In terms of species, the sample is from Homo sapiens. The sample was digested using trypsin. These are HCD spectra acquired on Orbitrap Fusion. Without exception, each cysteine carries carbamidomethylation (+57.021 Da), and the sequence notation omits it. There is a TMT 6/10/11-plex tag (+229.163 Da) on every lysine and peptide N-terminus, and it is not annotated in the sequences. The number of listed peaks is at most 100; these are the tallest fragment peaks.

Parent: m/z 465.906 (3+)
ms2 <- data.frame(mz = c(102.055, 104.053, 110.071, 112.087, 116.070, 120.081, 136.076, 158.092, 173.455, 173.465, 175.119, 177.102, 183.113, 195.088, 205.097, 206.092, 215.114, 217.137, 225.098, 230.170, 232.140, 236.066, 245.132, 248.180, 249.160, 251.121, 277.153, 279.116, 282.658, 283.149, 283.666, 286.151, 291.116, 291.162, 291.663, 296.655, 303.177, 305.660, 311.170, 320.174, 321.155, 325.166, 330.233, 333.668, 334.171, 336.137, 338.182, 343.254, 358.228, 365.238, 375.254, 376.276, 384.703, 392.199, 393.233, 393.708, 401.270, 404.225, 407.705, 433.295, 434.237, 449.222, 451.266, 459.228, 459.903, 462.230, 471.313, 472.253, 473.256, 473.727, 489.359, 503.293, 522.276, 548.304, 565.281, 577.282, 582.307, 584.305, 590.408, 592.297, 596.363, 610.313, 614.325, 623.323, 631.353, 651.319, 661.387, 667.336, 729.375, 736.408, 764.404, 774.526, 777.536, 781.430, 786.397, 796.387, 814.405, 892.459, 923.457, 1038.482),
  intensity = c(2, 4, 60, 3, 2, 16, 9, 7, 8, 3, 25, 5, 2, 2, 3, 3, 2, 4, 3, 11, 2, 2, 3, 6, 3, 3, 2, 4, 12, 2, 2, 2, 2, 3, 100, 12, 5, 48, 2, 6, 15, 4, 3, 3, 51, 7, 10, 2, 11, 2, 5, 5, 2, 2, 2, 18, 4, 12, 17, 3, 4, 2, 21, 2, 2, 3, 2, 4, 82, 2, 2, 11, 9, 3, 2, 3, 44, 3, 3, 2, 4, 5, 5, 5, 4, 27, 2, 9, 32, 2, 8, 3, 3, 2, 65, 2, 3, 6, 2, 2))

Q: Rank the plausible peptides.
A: QDHGFMLYR
Probability: 99%

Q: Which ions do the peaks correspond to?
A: M immonium 104.053, H immonium 110.071, R-NH3 immonium 112.087, F immonium 120.081, Y immonium 136.076, y1-NH3 158.092, y1 175.119, GF-CO internal 177.102, HG internal 195.088, GF internal 205.097, ML-CO internal 217.137, cleaved tag 230.170, ML internal 245.132, LY-CO internal 249.160, FM-CO internal 251.121, LY internal 277.153, FM internal 279.116, b3-H2O++ 296.655, b3++ 305.660, y2-H2O 320.174, y2-NH3 321.155, b4-H2O++ 325.166, a1 330.233, b4++ 334.171, GFM internal 336.137, y2 338.182, b1 358.228, FML internal 392.199, b5++ 407.705, y3-NH3 434.237, GFML internal 449.222, y3 451.266, prec-H2O+++ 459.903, y7++ 462.230, b2 473.256, y4-NH3 565.281, y4 582.307, b3 610.313, b4 667.336, y5 729.375, y6 786.397, b5-H2O 796.387, b5 814.405, y7 923.457, y8 1038.482

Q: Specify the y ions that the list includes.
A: y1, y2, y3, y4, y5, y6, y7 and y8.

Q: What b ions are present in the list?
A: b1, b2, b3, b4 and b5.

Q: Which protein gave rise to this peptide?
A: Beta-galactosidase-1-like protein (GLB1L, Q6UWU2), residues 409 to 417.

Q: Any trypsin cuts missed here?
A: It has none.